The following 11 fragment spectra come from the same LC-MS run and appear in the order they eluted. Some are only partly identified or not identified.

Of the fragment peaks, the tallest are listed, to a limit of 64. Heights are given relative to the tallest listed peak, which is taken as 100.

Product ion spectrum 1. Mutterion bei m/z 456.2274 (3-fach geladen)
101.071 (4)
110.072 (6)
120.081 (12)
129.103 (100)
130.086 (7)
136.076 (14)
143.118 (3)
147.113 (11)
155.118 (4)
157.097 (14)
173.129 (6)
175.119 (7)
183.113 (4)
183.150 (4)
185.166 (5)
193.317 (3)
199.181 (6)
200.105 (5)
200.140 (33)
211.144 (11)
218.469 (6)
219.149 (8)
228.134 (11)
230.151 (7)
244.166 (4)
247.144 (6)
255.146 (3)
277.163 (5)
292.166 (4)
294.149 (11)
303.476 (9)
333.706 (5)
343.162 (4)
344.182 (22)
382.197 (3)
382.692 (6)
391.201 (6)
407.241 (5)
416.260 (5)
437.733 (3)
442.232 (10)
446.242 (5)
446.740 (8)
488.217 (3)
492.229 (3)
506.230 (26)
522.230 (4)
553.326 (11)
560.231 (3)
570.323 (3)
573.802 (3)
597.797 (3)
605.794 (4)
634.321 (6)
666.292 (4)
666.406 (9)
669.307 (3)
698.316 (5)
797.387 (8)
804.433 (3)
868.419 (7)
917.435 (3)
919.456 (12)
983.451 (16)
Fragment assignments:
147.113,y1 +K
294.149,y2 +M[Oxidation]
506.230,y4 +PD
634.321,y5 +K
797.387,y6 +Y
868.419,y7 +A
983.451,y8 +D
492.229,y8^2
605.794,y10^2 +NL
157.097,b2 +GV
130.086,y1-NH3
230.151,y2-CH4SO
442.232,y4-CH4SO
488.217,y4-H2O
570.323,y5-CH4SO
919.456,y8-CH4SO
129.103,a2
200.140,internal NL-CO
228.134,internal NL
292.166,internal YK
343.162,internal NLD
136.076,Y immonium
Match: GVNLDAYKPDM[Oxidation]K
Confidence: firm, 99%
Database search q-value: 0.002 | Cleavage: one end was not made by the enzyme

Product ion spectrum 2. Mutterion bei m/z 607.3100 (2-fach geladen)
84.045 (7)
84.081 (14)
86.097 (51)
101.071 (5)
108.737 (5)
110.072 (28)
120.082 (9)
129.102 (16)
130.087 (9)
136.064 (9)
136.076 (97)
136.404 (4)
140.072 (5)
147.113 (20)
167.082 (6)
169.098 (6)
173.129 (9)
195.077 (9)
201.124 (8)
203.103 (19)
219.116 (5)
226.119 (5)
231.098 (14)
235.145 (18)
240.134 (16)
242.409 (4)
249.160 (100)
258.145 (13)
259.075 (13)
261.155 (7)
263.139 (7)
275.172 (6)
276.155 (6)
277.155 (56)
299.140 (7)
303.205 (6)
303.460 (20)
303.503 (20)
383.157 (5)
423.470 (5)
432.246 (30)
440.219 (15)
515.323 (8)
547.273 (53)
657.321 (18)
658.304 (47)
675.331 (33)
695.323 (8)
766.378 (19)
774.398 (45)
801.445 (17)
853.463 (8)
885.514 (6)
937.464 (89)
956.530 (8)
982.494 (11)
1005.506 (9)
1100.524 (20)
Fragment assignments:
147.113,y1 +K
276.155,y2 +E
432.246,y4 +GV
547.273,y5 +N[Deamidated]
675.331,y6 +Q
774.398,y7 +V
937.464,y8 +Y
1100.524,y9 +Y
277.155,b2 +LY
440.219,b3 +Y
129.102,y1-H2O
130.087,y1-NH3
258.145,y2-H2O
657.321,y6-H2O
658.304,y6-NH3
249.160,a2
235.145,internal YV-CO
263.139,internal YV
84.045,E-H2O immonium
84.081,K-NH3 immonium
86.097,L/I immonium
101.071,Q immonium
136.076,Y immonium
Match: LYYVQN[Deamidated]GVEK
Confidence: firm, 99%
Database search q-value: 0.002

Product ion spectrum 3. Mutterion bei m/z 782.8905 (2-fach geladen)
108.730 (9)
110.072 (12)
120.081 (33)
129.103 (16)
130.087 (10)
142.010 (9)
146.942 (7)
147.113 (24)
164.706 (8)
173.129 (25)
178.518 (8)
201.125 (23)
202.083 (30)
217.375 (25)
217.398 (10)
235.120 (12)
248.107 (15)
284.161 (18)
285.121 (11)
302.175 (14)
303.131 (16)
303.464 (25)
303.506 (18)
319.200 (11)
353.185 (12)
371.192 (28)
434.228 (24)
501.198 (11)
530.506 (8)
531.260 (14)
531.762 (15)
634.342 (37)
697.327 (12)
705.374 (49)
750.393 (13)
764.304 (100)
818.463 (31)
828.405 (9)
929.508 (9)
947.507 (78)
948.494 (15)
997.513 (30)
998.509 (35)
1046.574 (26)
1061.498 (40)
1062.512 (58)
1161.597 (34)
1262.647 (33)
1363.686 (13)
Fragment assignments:
147.113,y1 +K
319.200,y3 +AT
434.228,y4 +D
634.342,y6 +SI
705.374,y7 +A
818.463,y8 +L
947.507,y9 +E
1046.574,y10 +V
1161.597,y11 +D
1262.647,y12 +T
1363.686,y13 +T
202.083,b2 +SN
303.131,b3 +T
129.103,y1-H2O
130.087,y1-NH3
302.175,y3-NH3
929.508,y9-H2O
285.121,b3-H2O
501.198,b5-H2O
173.129,internal SI-CO
201.125,internal SI
Match: SNTTDVELASIDATK
Confidence: firm, 99%
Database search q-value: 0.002 | Cleavage: one end was not made by the enzyme

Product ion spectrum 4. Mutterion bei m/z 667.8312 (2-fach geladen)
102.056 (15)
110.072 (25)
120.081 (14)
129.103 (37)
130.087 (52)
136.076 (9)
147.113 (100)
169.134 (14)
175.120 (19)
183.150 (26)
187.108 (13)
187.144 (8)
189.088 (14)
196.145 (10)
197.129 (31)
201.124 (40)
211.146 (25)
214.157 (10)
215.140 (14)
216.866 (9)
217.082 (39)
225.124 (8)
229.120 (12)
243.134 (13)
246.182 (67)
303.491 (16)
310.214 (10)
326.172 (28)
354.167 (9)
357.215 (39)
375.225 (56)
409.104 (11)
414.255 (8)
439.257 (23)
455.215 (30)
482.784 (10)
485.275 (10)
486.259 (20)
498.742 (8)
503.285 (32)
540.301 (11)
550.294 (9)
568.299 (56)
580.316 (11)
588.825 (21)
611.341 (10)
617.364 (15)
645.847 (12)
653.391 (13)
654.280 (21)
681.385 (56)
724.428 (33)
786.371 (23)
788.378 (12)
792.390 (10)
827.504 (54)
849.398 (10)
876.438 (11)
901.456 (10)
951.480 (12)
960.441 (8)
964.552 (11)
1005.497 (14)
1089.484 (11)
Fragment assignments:
147.113,y1 +K
246.182,y2 +V
375.225,y3 +E
503.285,y4 +Q
654.280,y5 +C[+47.9847]
211.146,b2 +LP
310.214,b3 +V
439.257,b4 +E
568.299,b5 +E
681.385,b6 +L
960.441,b8 +C[+47.9847]Q
1089.484,b9 +E
129.103,y1-H2O
130.087,y1-NH3
357.215,y3-H2O
485.275,y4-H2O
486.259,y4-NH3
550.294,b5-H2O
183.150,a2
540.301,a5
653.391,a6
169.134,internal PV-CO
197.129,internal PV
201.124,internal VE-CO
215.140,internal EL-CO
225.124,internal EL-H2O
229.120,internal VE
243.134,internal EL
326.172,internal PVE
409.104,internal C[+47.9847]QE
455.215,internal PVEE
102.056,E immonium
Match: LPVEELC[+47.9847]QEVK
Confidence: speculative, 35%
Also possible: none of these - fair, 65%

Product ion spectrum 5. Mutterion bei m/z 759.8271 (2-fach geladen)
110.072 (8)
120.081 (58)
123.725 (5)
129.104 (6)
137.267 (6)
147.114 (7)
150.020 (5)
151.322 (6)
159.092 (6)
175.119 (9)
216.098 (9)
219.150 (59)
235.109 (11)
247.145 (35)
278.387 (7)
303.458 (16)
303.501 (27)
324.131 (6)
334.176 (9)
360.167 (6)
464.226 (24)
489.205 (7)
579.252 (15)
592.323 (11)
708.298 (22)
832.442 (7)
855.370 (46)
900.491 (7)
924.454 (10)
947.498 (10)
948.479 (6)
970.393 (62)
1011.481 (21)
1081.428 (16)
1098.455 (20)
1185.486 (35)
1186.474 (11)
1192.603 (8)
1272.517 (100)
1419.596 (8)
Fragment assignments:
175.119,y1 +R
464.226,y3 +SW[Oxidation]
579.252,y4 +D
708.298,y5 +E
855.370,y6 +F
970.393,y7 +D
1098.455,y8 +Q
1185.486,y9 +S
1272.517,y10 +S
1419.596,y11 +F
247.145,b2 +VF
334.176,b3 +S
360.167,y2-NH3
1081.428,y8-NH3
219.150,a2
216.098,internal SQ
235.109,internal FS
120.081,F immonium
159.092,W immonium
Match: VFSSQDFEDSW[Oxidation]R
Confidence: fair, 75%
Also possible: none of these - speculative, 25%

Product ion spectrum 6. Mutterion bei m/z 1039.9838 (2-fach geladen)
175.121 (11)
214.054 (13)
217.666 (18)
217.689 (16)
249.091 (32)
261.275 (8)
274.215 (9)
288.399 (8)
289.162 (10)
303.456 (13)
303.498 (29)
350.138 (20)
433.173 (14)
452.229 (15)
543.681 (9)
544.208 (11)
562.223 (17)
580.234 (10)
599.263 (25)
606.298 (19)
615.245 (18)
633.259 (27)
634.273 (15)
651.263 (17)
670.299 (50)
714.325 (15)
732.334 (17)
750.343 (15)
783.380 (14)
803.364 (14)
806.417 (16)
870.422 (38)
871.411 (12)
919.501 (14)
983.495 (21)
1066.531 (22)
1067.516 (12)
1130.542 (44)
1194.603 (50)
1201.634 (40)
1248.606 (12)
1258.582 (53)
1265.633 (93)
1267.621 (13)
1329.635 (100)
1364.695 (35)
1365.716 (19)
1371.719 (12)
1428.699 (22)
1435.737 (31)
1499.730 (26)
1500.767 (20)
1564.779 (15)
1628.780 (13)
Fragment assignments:
175.121,y1 +R
289.162,y2 +N
452.229,y3 +Y
615.245,y4 +M[Dioxidation]
1130.542,y9
1258.582,y10 +Q
1329.635,y11 +A
1428.699,y12 +V
1499.730,y13 +A
1628.780,y14 +E
249.091,b2 +TM[Oxidation]
350.138,b3 +T
580.234,b5 +TE
651.263,b6 +A
750.343,b7 +V
433.173,b4-H2O
562.223,b5-H2O
633.259,b6-H2O
732.334,b7-H2O
803.364,b8-H2O
Match: TM[Oxidation]TTEAVAQMLSIAM[Dioxidation]YNR
Confidence: fair, 75%
Also possible: TM[Oxidation]TTEAVAQM[Dioxidation]LSIAMYNR - speculative, 15%

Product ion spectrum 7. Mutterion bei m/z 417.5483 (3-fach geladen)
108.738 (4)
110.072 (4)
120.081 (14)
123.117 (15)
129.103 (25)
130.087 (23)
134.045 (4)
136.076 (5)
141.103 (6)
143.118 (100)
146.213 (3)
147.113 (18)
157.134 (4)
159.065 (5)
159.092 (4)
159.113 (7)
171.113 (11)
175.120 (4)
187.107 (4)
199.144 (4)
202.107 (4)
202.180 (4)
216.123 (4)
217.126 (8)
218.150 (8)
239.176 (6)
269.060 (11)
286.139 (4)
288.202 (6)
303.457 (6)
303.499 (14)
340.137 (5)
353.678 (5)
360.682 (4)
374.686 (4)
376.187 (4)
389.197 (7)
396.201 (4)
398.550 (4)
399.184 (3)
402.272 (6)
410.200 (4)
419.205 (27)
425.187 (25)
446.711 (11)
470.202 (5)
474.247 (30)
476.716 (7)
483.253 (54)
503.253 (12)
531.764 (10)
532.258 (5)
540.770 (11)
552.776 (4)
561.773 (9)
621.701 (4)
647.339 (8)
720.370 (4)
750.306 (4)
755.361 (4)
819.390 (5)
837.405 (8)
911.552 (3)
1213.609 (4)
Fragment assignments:
147.113,y1 +K
218.150,y2 +A
402.272,y4 +AL
755.361,y7 +SLD[Cation:Ca]
483.253,y9^2 +PI
540.770,y10^2 +D
171.113,b2 +GI
286.139,b3 +D
129.103,y1-H2O
130.087,y1-NH3
474.247,y9-H2O^2
531.764,y10-H2O^2
532.258,y10-NH3^2
143.118,a2
Match: GIDPISLDALAK plus a calcium ion in place of two protons (+37.947 Da), site not determined
Confidence: good, 90%

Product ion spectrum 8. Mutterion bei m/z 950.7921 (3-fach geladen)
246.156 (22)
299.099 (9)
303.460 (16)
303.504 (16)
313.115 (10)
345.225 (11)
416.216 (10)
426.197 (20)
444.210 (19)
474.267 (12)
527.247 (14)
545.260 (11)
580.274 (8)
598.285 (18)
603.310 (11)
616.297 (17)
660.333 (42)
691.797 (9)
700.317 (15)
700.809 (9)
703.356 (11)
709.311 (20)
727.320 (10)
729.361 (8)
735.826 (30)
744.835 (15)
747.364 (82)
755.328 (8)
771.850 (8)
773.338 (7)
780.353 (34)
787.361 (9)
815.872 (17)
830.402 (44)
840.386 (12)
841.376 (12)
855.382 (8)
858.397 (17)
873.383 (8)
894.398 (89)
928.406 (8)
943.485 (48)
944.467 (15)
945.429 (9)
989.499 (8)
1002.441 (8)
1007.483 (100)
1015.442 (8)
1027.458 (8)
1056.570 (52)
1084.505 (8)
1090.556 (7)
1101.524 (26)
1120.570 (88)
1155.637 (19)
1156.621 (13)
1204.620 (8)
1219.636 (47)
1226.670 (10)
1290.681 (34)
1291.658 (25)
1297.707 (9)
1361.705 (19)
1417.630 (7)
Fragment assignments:
246.156,y2 +AR
345.225,y3 +V
474.267,y4 +E
603.310,y5 +E
660.333,y6 +G
747.364,y7 +S
894.398,y8 +M[Oxidation]
1007.483,y9 +L
1120.570,y10 +L
1219.636,y11 +V
1290.681,y12 +A
1361.705,y13 +A
444.210,b5
545.260,b6 +T
616.297,b7 +A
787.361,b9 +GN
858.397,b10 +A
945.429,b11 +S
1002.441,b12 +G
1101.524,b13 +V
1417.630,b16 +NDS
729.361,y7-H2O
943.485,y9-CH4SO
1056.570,y10-CH4SO
1155.637,y11-CH4SO
1226.670,y12-CH4SO
1297.707,y13-CH4SO
313.115,b4-H2O
426.197,b5-H2O
527.247,b6-H2O
598.285,b7-H2O
840.386,b10-H2O
841.376,b10-NH3
928.406,b11-NH3
1084.505,b13-NH3
416.216,a5
830.402,a10
944.467,precursor-H2O^3
Match: EGGSITAGNASGVNDSAAAVLLM[Oxidation]SGEEVAR selected as M+1
Confidence: firm, 99%
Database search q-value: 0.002

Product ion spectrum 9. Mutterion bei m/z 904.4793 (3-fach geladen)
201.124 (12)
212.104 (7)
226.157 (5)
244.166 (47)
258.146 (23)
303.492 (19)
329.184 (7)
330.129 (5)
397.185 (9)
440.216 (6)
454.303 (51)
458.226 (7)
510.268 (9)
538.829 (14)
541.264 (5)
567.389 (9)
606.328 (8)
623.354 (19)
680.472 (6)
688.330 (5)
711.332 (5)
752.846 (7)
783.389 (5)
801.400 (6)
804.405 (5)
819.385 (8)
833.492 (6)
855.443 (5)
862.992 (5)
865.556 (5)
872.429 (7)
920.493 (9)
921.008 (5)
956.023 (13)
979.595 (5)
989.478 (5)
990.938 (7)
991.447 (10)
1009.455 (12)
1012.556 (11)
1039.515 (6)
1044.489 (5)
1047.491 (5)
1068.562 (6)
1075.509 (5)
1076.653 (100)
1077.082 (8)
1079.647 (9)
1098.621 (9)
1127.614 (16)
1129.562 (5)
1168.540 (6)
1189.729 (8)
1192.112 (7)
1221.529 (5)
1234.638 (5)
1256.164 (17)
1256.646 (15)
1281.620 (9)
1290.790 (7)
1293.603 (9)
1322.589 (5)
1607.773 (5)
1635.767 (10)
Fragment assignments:
244.166,y2 +PK
454.303,y4 +PL
567.389,y5 +I
680.472,y6 +I
865.556,y8 +GQ
979.595,y9 +N
1076.653,y10 +P
538.829,y10^2
1189.729,y11 +L
1290.790,y12 +T
920.493,y17^2
956.023,y18^2 +A
1012.556,y19^2 +L
1077.082,y20^2 +E
1127.614,y21^2 +T
1192.112,y22^2 +E
1256.164,y24^2 +GA
201.124,b2 +SL
258.146,b3 +G
329.184,b4 +A
458.226,b5 +E
801.400,b8 +TEL
872.429,b9 +A
1009.455,b10 +D[Cation:Na]
1293.603,b13 +VGQ
1635.767,b16 +QTL
226.157,y2-H2O
1068.562,y20-NH3^2
440.216,b5-H2O
541.264,b6-H2O
783.389,b8-H2O
991.447,b10-H2O
212.104,internal PN
397.185,internal PNGQ
510.268,internal PNGQI
623.354,internal PNGQII
Match: SLGAETELADVGQQTLPNGQIIPLPK with a sodium ion in place of a proton (+21.982 Da); the site is not settled
Confidence: good, 90%

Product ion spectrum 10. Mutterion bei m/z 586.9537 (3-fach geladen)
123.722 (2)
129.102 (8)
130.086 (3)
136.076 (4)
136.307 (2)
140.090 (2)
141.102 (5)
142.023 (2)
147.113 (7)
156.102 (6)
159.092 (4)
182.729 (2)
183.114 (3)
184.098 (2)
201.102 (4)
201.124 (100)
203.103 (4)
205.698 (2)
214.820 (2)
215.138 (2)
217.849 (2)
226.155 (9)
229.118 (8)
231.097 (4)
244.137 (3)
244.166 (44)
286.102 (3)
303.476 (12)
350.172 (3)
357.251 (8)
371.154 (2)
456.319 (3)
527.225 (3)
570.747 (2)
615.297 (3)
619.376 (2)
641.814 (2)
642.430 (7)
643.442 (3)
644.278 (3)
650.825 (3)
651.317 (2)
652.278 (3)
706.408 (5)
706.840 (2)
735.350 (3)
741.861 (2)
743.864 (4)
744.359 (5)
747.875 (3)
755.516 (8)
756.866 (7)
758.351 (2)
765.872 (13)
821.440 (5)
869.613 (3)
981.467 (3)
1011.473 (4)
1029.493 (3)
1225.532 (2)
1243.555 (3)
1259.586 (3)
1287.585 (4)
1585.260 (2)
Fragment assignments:
147.113,y1 +K
244.166,y2 +P
357.251,y3 +L
456.319,y4 +V
619.376,y5 +Y
706.408,y6 +S
1029.493,y8 +WD[Cation:Na]
650.825,y11^2 +ASI
765.872,y13^2 +TE
229.118,b2 +DI
129.102,y1-H2O
130.086,y1-NH3
226.155,y2-H2O
1011.473,y8-H2O
641.814,y11-H2O^2
706.840,y12-NH3^2
756.866,y13-H2O^2
201.124,a2
203.103,internal TE-CO
215.138,internal IT
231.097,internal TE
350.172,internal SYV
136.076,Y immonium
159.092,W immonium
Match: DITEASIWDSYVLPK plus a sodium ion in place of a proton (+21.982 Da), site not determined
Confidence: good, 90%

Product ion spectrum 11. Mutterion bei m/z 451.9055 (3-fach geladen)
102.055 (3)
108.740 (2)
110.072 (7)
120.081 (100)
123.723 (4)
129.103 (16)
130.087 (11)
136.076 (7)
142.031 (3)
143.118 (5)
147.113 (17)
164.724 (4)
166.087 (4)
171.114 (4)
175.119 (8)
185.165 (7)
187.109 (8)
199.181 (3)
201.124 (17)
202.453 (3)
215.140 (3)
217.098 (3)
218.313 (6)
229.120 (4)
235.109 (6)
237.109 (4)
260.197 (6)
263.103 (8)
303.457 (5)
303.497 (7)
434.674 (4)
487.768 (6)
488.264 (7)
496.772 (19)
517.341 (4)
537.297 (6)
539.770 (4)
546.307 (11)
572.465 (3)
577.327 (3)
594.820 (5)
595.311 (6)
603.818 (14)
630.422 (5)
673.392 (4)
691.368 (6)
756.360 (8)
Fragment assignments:
147.113,y1 +K
260.197,y2 +I
496.772,y8^2
546.307,y9^2 +V
603.818,y10^2 +D
263.103,b2 +FD
129.103,y1-H2O
130.087,y1-NH3
487.768,y8-H2O^2
537.297,y9-H2O^2
594.820,y10-H2O^2
595.311,y10-NH3^2
235.109,a2
102.055,E immonium
120.081,F immonium
Match: FDVPEIELIIK with a calcium ion in place of two protons (+37.947 Da); the site is not settled
Confidence: good, 90%

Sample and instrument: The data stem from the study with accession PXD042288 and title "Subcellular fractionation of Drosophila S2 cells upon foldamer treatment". Organism: Drosophila melanogaster. Experimental condition: material: cultured cells; medium: Schneider's Drosophila medium; time: 48 h. Proteins were subjected to digestion with trypsin. Recorded with HCD fragmentation (instrument: Q Exactive HF).